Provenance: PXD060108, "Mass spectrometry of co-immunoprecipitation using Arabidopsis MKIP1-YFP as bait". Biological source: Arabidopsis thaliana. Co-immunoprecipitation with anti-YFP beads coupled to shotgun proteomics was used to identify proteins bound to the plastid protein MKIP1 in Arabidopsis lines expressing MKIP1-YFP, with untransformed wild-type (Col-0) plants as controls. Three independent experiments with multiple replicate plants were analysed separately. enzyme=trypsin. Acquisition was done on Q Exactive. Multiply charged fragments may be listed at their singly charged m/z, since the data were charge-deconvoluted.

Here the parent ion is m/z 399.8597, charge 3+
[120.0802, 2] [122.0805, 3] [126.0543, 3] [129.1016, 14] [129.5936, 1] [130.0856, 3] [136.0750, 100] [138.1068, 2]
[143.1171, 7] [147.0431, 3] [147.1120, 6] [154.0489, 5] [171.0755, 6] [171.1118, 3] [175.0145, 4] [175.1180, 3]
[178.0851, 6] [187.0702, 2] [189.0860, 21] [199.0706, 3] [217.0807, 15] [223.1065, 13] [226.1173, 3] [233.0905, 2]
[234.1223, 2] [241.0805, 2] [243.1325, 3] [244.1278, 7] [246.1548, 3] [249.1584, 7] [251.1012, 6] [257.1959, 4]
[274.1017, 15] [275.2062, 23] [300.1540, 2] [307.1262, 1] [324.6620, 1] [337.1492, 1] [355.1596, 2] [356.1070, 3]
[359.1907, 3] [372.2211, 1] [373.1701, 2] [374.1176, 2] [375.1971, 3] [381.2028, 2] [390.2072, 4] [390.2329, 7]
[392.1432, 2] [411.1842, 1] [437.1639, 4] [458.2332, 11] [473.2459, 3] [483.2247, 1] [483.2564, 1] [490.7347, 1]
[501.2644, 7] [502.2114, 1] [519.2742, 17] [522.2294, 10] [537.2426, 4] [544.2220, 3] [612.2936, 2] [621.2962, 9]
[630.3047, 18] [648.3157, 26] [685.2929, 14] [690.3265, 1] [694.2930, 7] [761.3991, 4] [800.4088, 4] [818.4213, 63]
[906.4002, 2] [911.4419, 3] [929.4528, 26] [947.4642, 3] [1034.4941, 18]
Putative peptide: YSEGLEEDKK - 0.99
Mods: none
Chemical formula: C51H80N12O21
Mass error: +1.0 ppm
Share of listed intensity explained: 77%
Backbone bonds with an ion: 9 of 9
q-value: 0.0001
Source protein: Small ribosomal subunit protein uS3c (rps3, P56798)
Measured neutral mass: 1196.557 Da
Marked peaks:
147.1120  y_1+
275.2062  y_2+
138.1068  y_2++
390.2329  y_3+
519.2742  y_4+
648.3157  y_5+
324.6620  y_5++
761.3991  y_6+
381.2028  y_6++
818.4213  y_7+
947.4642  y_8+
1034.4941  y_9+
251.1012  b_2+
437.1639  b_4+
129.1016  y_1-H2O+
130.0856  y_1-NH3+
257.1959  y_2-H2O+
129.5936  y_2-NH3++
372.2211  y_3-H2O+
501.2644  y_4-H2O+
630.3047  y_5-H2O+
800.4088  y_7-H2O+
929.4528  y_8-H2O+
233.0905  b_2-H2O+
223.1065  a_2+
143.1171  GL-CO internal
171.1118  GL internal
187.0702  EG internal
189.0860  SE-CO internal
199.0706  SE-H2O internal
217.0807  SE internal
243.1325  LE internal
244.1278  DK internal
274.1017  SEG internal
300.1540  EGL internal
355.1596  EDK-H2O internal
356.1070  EED-H2O internal
373.1701  EDK internal
374.1176  EED internal
502.2114  EEDK internal
136.0750  imm. Y